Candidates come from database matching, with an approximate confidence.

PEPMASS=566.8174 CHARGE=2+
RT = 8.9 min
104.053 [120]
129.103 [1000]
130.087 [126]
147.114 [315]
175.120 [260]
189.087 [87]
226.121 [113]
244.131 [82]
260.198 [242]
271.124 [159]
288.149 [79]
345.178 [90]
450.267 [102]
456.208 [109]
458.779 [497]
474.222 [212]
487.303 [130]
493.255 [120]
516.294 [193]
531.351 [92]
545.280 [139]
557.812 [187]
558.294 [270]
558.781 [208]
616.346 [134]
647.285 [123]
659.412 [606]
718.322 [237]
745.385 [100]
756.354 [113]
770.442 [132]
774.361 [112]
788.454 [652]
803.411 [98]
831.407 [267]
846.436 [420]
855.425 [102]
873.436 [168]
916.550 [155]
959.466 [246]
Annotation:
- 147.114: y1
- 260.198: y2
- 531.351: y5
- 659.412: y7
- 788.454: y8
- 916.550: y9
- 458.779: y9^2+
- 516.294: y10^2+
- 345.178: b3
- 474.222: b4
- 774.361: b8
- 873.436: b9
- 129.103: y1-H2O
- 130.087: y1-NH3
- 770.442: y8-H2O
- 450.267: y9-NH3^2+
- 456.208: b4-H2O
- 756.354: b8-H2O
- 855.425: b9-H2O
- 189.087: a2
- 557.812: precursor-H2O^2+
- 244.131: int. DK
Likeliest peptide: TDKEGAATVIK
Probability: 0.99
PTMs: none
Molecular formula: C48H85N13O18
Monoisotopic mass: 1131.6136 Da
Precursor mass error: +5.9 ppm
Matched intensity: 63%
Bond coverage: 8 of 10
Protein: Stage 0 sporulation protein A homolog (SAMN02745219_01426, A0A1M6FB06)
Location: 203-213
Neutral mass: 1131.620 Da
Cleavage: one end was not made by the enzyme
Order taken from the database: G5-A6, A7-T8

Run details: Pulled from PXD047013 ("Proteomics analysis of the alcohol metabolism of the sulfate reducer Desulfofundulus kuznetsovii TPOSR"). organism=Desulfofundulus sp. TPOSR. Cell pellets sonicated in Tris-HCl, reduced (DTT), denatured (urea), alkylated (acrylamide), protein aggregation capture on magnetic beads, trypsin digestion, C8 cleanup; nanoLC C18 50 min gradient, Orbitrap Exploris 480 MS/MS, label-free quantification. Recorded for this sample: strain: TPOSR (DSM 110707); genome: GCF_011393055.1; material: cells; treatment: methanol (20 mM) as electron donor; time: mid-exponential phase. The sample was digested using trypsin. Acquisition: HCD on Orbitrap Exploris 480.